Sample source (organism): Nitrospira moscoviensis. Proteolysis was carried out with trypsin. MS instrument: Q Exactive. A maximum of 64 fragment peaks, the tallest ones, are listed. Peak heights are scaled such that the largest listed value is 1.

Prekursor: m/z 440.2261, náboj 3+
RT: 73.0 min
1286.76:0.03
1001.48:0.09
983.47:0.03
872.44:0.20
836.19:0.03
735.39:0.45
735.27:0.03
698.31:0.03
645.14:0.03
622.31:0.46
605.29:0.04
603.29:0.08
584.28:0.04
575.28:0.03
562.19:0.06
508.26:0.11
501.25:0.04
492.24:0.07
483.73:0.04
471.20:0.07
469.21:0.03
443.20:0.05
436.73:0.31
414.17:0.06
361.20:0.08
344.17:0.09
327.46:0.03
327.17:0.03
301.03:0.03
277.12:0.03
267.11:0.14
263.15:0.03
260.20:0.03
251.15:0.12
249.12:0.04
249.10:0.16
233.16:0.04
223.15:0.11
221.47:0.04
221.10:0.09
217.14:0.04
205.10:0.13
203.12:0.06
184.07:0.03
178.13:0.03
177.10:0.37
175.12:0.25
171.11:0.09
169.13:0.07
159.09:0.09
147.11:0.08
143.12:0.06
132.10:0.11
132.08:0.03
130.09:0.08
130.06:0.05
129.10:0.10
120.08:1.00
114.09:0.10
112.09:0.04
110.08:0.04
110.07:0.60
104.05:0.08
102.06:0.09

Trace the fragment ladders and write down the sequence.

Converting the precursor at m/z 440.2261 (3+) to neutral mass gives 1317.656 Da.

y series, C-terminal residue first, counted from water plus a proton (19.018):
y1 175.12: +156.10 = R
y2 361.20: +186.08 = W
y3 508.26: +147.06 = F
y4 622.31: +114.05 = N
y5 735.39: +113.08 = L/I
y6 872.44: +137.05 = H
y7 1001.48: +129.04 = E
From the last y ion to the intact peptide (MH+): 317.18 = an unread stretch

In the b series, reading runs from the N-terminus and begins at a proton (1.007):
b2 171.11: +170.10 = maybe A + V, or G + L/I; order not shown
b(n) 584.28: +413.17 = an unread stretch

Given the precursor mass, the b ion at 171.11 and the y ion at 1001.48 break bonds that are 147.08 apart: F

Putting the steps together: {170.10}FEHLNFWR. This is not a full sequence. I and L are not distinguished.

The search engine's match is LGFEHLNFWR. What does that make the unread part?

LG weighs 170.106, for the gap of 170.10.
Whole peptide: calculated 1317.662 Da, measured 1317.656.

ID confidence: 99%
Ion assignments: imm(E) at 102.06, imm(H) at 110.07, imm(R-NH3) at 112.09, imm(F) at 120.08, a2 at 143.12, imm(W) at 159.09, b2 at 171.11, y1 at 175.12, internal GF-CO at 177.10, internal GF at 205.10, internal HL-CO at 223.15, internal EH-H2O at 249.10, internal FE-CO at 249.12, internal HL at 251.15, internal EH at 267.11, internal FE at 277.12, y2-NH3 at 344.17, y2 at 361.20, internal FEH at 414.17, y6^2+ at 436.73, internal GFEH at 471.20, y7-H2O^2+ at 492.24, y7^2+ at 501.25, y3 at 508.26, b5 at 584.28, y9^2+ at 603.29, y4-NH3 at 605.29, y4 at 622.31, y5 at 735.39, y6 at 872.44, y7-H2O at 983.47, y7 at 1001.48